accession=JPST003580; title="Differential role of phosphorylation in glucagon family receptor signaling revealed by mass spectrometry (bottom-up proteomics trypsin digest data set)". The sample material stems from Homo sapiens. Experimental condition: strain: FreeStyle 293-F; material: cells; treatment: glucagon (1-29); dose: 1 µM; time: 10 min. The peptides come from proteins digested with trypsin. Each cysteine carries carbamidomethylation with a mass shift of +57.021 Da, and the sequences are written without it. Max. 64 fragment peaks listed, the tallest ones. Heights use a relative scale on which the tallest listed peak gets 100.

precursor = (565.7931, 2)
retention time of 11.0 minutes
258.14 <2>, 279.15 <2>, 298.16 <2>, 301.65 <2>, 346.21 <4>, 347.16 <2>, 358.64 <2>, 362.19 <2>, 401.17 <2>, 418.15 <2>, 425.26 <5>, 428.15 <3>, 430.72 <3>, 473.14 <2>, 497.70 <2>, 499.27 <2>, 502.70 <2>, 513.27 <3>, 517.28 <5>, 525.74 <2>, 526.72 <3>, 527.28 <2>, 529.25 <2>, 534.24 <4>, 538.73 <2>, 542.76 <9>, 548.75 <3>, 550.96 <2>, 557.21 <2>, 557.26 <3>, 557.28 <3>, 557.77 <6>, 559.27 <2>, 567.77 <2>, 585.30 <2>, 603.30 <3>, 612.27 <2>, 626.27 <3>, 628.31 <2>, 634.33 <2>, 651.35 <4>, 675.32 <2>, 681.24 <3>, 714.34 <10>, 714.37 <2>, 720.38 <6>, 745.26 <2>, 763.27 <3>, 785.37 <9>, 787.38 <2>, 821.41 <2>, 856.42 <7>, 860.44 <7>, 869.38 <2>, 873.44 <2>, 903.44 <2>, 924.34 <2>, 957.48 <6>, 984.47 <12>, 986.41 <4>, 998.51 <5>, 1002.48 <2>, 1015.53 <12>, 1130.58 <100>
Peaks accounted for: 346.21 is y3 | 675.32 is y6 | 585.30 is b5 | 785.37 is b7 | 856.42 is b8 | 984.47 is b9 | 258.14 is y2-NH3 | 557.28 is precursor-NH3++ | 1130.58 is precursor
Candidate: QQKAEAEAQK
Confidence: good, 90%
Close rivals: none in contention
PTMs: none
Molecular formula: C46H79N15O18
Monoisotopic mass: 1129.5728 Da
Intensity explained: 44%
Protein match: RNA-binding Raly-like protein (RALYL, Q86SE5)
Protein positions: 223-232
Species: Homo sapiens